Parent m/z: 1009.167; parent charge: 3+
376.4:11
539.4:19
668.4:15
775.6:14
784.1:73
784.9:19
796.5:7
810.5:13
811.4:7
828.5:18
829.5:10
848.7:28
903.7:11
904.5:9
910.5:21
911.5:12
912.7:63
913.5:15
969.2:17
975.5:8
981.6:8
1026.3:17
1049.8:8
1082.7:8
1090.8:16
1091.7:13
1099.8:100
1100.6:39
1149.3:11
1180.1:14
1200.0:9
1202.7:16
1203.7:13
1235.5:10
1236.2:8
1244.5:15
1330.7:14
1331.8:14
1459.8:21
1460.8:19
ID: LLGADSATVFNIQEPEEETANQEYK[TMT6plex]
Conf.: 99%
Modifications: a TMT 6/10/11-plex tag on K25 | Bonds covered: 15 of 24 | Species: Homo sapiens | Measured neutral mass: 3024.479 Da | Order not shown by the fragments: L1-A7, P15-E18
What each peak is:
376.4:11 [y1]
539.4:19 [y2]
668.4:15 [y3]
775.6:14 [unassigned]
784.1:73 [y11++]
784.9:19 [unassigned]
796.5:7 [y4]
810.5:13 [b9-H2O]
811.4:7 [b9-H2O isotope]
828.5:18 [b9]
829.5:10 [b9 isotope]
848.7:28 [y12++]
903.7:11 [unassigned]
904.5:9 [unassigned]
910.5:21 [y5]
911.5:12 [y5 isotope]
912.7:63 [y13++]
913.5:15 [unassigned]
969.2:17 [y14++]
975.5:8 [b10]
981.6:8 [y6]
1026.3:17 [y15++]
1049.8:8 [b20-H2O++]
1082.7:8 [y7]
1090.8:16 [y16-H2O++]
1091.7:13 [unassigned]
1099.8:100 [y16++]
1100.6:39 [unassigned]
1149.3:11 [y17++]
1180.1:14 [unassigned]
1200.0:9 [y18++]
1202.7:16 [b12]
1203.7:13 [b12 isotope]
1235.5:10 [y19++ or b23-H2O++]
1236.2:8 [unassigned]
1244.5:15 [b23++]
1330.7:14 [b13]
1331.8:14 [b13 isotope]
1459.8:21 [b14]
1460.8:19 [b14 isotope]

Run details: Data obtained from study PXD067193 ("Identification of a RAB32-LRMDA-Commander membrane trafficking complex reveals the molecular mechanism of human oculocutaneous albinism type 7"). Source species: Homo sapiens. The sample: material: GFP-trap pulldown from cultured cells; treatment: GFP-trap pull-down; method: TMT 10plex, high-pH fractionated, SPS-MS3, Proteome Discoverer result file. Proteins were subjected to digestion with trypsin. The fragments were produced by CID. The fragment scans are low resolution (about ±0.5 m/z).